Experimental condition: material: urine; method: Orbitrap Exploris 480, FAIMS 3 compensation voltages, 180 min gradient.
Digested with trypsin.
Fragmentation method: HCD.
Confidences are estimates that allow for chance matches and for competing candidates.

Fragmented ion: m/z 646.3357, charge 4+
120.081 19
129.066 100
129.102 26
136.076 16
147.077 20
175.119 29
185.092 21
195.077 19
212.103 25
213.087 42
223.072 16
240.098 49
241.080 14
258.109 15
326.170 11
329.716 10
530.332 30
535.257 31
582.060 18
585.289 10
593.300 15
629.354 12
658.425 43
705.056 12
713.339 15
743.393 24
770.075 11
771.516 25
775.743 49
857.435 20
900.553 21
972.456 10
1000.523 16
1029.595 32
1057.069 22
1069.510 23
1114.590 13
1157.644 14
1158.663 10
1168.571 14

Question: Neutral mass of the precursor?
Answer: Applying (m/z − 1.00728) × 4 yields 2581.314 Da.

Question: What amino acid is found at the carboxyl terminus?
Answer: Arginine (R)

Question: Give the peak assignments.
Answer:
Imm-F 120.081
y(1) 175.119
internal PD-28 185.092
internal NP 212.103
internal PD 213.087
b(2)-18 240.098
b(2)-17 241.080
b(2) 258.109
internal PDL 326.170
y(5)^2+ 329.716
y(4) 530.332
y(19)^4+ 582.060
y(15)^3+ 629.354
y(5) 658.425
y(17)^3+ 705.056
b(12)^2+ 713.339
y(18)^3+ 743.393
y(6) 771.516
y(19)^3+ 775.743
y(7) 900.553
y(16)^2+ 1000.523
y(8) 1029.595
y(17)^2+ 1057.069
y(18)^2+ 1114.590
y(9) 1157.644

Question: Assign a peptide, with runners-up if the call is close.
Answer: EQPDLNFRNPDVQEEIKEILR
Probability correct: 0.99